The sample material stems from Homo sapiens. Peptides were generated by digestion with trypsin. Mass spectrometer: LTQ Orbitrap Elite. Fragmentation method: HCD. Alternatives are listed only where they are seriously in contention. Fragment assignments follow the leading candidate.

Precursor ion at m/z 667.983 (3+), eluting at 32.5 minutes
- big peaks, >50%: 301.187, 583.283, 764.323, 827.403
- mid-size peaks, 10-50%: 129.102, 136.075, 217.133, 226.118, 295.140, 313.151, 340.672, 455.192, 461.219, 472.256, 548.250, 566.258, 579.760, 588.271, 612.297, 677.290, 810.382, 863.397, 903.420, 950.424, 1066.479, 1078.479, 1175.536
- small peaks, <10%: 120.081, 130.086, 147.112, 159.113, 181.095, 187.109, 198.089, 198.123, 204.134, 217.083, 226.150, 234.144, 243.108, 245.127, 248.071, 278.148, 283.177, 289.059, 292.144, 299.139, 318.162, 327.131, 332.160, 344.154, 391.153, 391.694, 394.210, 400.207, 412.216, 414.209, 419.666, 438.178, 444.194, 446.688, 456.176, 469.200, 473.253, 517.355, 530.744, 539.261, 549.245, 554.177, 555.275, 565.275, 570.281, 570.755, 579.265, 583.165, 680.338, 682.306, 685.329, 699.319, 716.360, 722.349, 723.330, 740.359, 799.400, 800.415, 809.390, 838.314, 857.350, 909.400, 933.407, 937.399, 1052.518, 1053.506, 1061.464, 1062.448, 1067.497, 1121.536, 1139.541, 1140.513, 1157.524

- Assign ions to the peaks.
  147.112 = y1; 204.134 = y2; 301.187 = y3; 461.219 = y4; 548.250 = y5; 677.290 = y6; 764.323 = y7; 863.397 = y8; 950.424 = y9; 1078.479 = y10; 1175.536 = y11; 588.271 = y11^2; 583.283 = b5; 292.144 = b5^2; 680.338 = b6; 340.672 = b6^2; 827.403 = b7; 414.209 = b7^2; 1052.518 = b9; 1139.541 = b10; 570.281 = b10^2; 129.102 = y1-H2O; 130.086 = y1-NH3; 187.109 = y2-NH3; 283.177 = y3-H2O; 444.194 = y4-NH3; 933.407 = y9-NH3; 1061.464 = y10-NH3; 530.744 = y10-H2O^2; 1157.524 = y11-H2O; 579.265 = y11-H2O^2; 579.760 = y11-NH3^2; 565.275 = b5-H2O; 566.258 = b5-NH3; 332.160 = b6-NH3^2; 809.390 = b7-H2O; 810.382 = b7-NH3; 1121.536 = b10-H2O; 198.123 = internal QP-CO; 217.083 = internal SE; 217.133 = internal PF-CO; 226.118 = internal QP; 243.108 = internal NQ; 245.127 = internal PF; 248.071 = internal SC[Carbamidomethyl]; 295.140 = internal PQS-H2O; 313.151 = internal PQS; 327.131 = internal PDN; 412.216 = internal PQSV; 455.192 = internal PDNQ; 120.081 = imm(F)

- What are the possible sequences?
  1) KPDNQPFPQSVSESC[Carbamidomethyl]PGK (secure, 99%)

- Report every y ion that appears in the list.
  y1, y2, y3, y4, y5, y6, y7, y8, y9, y10 and y11.

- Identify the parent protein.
  Histidine-rich glycoprotein (HRG, P04196), residues 490 to 507.